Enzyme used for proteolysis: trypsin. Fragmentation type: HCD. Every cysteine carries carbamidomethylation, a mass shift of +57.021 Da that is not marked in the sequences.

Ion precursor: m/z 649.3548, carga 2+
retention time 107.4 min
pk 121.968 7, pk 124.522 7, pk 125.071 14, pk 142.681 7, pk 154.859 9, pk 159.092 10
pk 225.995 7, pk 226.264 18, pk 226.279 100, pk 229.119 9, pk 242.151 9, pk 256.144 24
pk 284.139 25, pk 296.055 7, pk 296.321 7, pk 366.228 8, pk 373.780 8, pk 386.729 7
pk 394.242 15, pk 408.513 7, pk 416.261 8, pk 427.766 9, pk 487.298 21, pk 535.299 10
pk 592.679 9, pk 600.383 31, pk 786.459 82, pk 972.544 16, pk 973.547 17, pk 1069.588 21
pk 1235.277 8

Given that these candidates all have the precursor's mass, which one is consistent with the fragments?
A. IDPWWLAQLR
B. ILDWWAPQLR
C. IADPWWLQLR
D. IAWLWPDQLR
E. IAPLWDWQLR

Answer: A
Matched b and y ions by option: 8 for A, 1 for B, 1 for C, 1 for D and 1 for E.

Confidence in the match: very high
Peak annotations: 159.092: immonium W, 229.119: b2, 416.261: y3, 487.298: y4, 535.299: y8^2, 600.383: y5, 786.459: y6, 972.544: y7, 973.547: y7 iso1, 1069.588: y8